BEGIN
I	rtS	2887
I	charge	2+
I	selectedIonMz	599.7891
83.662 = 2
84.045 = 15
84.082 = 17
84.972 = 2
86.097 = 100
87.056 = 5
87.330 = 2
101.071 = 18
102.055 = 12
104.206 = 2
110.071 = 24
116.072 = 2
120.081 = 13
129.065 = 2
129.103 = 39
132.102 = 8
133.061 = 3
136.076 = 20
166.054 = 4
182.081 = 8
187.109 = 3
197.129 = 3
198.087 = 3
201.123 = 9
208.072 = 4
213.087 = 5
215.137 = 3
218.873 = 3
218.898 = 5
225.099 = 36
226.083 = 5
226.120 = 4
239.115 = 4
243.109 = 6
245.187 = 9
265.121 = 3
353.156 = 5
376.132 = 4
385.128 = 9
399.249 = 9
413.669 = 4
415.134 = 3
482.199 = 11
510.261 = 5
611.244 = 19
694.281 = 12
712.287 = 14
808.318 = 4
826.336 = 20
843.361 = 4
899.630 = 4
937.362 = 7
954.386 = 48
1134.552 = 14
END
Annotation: y1 = 132.102; y2 = 245.187; b2 = 225.099; b3 = 353.156; b4 = 482.199; b5 = 611.244; b6 = 712.287; b7 = 826.336; b7++ = 413.669; b8 = 954.386; b6-H2O = 694.281; b7-H2O = 808.318; b8-NH3 = 937.362; NQ internal = 243.109; immonium E-H2O = 84.045; immonium L/I = 86.097; immonium N = 87.056; immonium Q = 101.071; immonium E = 102.055; immonium H = 110.071
Possible identities:
1. SHQEETNQLL [99%]
Modifications: none
Calculated mass: 1197.5626 Da
Error: +0.9 ppm
Matched intensity: 63%
Bonds covered: 8 of 9
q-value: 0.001
Protein match: Golgin subfamily A member 4 (GOLGA4, Q13439)
Order not fixed by the main ion series: S1-H2

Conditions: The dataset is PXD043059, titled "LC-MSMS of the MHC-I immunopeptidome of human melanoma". Taxon: Homo sapiens. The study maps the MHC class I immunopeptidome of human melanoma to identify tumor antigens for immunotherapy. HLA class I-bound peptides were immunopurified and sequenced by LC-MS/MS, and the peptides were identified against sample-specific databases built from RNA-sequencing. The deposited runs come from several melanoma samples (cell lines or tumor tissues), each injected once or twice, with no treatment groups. Conditions of this sample: extract: MHC class I immunoprecipitated peptides. The samples were not digested with a protease. The data come from orbitrap.